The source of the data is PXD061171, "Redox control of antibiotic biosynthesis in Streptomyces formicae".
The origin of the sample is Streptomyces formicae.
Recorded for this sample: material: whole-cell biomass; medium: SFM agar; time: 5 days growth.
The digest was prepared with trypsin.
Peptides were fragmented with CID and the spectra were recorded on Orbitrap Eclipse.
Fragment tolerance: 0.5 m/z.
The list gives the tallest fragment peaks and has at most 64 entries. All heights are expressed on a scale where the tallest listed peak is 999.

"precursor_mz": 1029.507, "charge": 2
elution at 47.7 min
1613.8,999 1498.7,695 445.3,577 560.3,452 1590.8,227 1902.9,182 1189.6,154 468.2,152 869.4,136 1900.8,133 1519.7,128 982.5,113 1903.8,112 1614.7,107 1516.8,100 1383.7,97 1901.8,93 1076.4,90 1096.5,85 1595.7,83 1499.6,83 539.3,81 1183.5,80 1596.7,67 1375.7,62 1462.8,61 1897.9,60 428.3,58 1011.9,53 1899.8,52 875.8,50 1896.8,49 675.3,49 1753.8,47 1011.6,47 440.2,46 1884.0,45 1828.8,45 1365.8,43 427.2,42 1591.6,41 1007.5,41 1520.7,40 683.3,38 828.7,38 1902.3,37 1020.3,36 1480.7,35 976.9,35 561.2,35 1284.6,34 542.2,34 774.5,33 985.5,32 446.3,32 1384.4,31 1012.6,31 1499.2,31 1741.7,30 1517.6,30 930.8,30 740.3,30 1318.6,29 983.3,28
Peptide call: [+304.2071]-YAGSGEINSTVDDQAAR
Estimated probability: 99%
Modifications: a TMTpro tag on the N-terminus | Molecular formula: C79[13C]7H137N23[15N]2O33 | Calculated mass: 2056.9986 Da | Share of listed intensity explained: 76% | Cleavages seen: 15 of 16 | Protein: Phosphomannomutase (KY5_3193c, A0A291Q924) | Order taken from the database: none
Labelled peaks:
b13	1613.8
b12	1498.7
y4	445.3
y5	560.3
y16	1590.8
y11	1189.6
b1	468.2
b6	869.4
y15	1519.7
b7	982.5
b13 M+1	1614.7
b11	1383.7
y10	1076.4
b8	1096.5
b13-H2O	1595.7
b2	539.3
b9	1183.5
y13	1375.7
y14	1462.8
y4-NH3	428.3
y6	675.3
a1	440.2
b16	1884.0
b11-H2O	1365.8
y4-H2O	427.2
y16 M+1	1591.6
y15 M+1	1520.7
b4	683.3
b12-H2O	1480.7
y5 M+1	561.2
b10	1284.6
y5-H2O	542.2
y7	774.5
y4 M+1	446.3
b14	1741.7
b5	740.3
y12	1318.6